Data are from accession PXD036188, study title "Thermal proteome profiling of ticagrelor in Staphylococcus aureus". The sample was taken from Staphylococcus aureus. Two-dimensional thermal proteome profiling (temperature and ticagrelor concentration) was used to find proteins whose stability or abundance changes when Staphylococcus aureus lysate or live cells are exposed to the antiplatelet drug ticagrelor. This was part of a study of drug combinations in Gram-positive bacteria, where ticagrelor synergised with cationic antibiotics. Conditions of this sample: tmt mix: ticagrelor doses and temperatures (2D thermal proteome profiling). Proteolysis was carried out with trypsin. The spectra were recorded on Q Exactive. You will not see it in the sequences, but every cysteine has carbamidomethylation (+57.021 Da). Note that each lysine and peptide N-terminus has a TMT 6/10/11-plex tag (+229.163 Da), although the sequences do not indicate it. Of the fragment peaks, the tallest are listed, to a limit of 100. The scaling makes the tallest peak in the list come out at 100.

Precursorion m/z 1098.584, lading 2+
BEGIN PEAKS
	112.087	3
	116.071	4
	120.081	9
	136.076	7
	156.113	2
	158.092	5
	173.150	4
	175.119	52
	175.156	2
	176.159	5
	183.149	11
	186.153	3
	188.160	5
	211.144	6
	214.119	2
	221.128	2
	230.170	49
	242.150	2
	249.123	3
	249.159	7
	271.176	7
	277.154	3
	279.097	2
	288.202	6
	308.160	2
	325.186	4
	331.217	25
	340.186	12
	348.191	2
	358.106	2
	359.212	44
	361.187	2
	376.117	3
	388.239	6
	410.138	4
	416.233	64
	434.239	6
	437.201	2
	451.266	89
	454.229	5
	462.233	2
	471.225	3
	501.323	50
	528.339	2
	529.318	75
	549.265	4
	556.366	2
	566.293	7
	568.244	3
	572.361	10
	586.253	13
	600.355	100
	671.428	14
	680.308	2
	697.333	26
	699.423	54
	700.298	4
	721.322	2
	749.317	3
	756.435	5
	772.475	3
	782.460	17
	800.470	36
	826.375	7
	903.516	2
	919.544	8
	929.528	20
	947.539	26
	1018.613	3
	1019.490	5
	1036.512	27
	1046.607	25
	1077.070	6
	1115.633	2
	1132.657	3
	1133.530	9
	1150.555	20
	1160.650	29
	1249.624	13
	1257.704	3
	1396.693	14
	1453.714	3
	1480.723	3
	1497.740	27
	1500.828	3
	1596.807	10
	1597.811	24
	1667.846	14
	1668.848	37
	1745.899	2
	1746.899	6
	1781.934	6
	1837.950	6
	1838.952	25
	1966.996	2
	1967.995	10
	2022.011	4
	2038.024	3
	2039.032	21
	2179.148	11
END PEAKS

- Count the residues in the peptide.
  It contains 17 residues.

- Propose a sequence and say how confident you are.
    EGIAVTFVNPIEMDYIR (0.99)

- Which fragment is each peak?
  - immonium R-NH3, 112.087
- immonium F, 120.081
- immonium Y, 136.076
- y1-NH3, 158.092
- y1, 175.119
- internal-PI-CO, 183.149
- internal-PI, 211.144
- internal-VN, 214.119
- internal-TF-CO, 221.128
- intact tag, 230.170
- internal-GIA, 242.150
- internal-TF, 249.123
- internal-YI-CO, 249.159
- y2-NH3, 271.176
- internal-YI, 277.154
- internal-DY, 279.097
- y2, 288.202
- internal-NPI, 325.186
- a1, 331.217
- internal-PIE, 340.186
- internal-VTF, 348.191
- internal-EMD-H2O, 358.106
- b1, 359.212
- internal-FVN, 361.187
- internal-EMD, 376.117
- a2, 388.239
- internal-MDY, 410.138
- b2, 416.233
- y3-NH3, 434.239
- y3, 451.266
- internal-NPIE, 454.229
- internal-TFVN, 462.233
- internal-PIEM, 471.225
- a3, 501.323
- b3, 529.318
- y4-NH3, 549.265
- y4, 566.293
- a4, 572.361
- internal-PIEMD, 586.253
- b4, 600.355
- a5, 671.428
- y5-NH3, 680.308
- y5, 697.333
- b5, 699.423
- internal-PIEMDY, 749.317
- a6, 772.475
- b6-H2O, 782.460
- b6, 800.470
- y6, 826.375
- a7, 919.544
- b7-H2O, 929.528
- b7, 947.539
- a8, 1018.613
- y8-NH3, 1019.490
- y8, 1036.512
- b8, 1046.607
- a9, 1132.657
- y9-NH3, 1133.530
- y9, 1150.555
- b9, 1160.650
- y10, 1249.624
- b10, 1257.704
- y11, 1396.693
- y12-NH3, 1480.723
- y12, 1497.740
- y13, 1596.807
- y14, 1667.846
- b14, 1745.899
- y16, 1837.950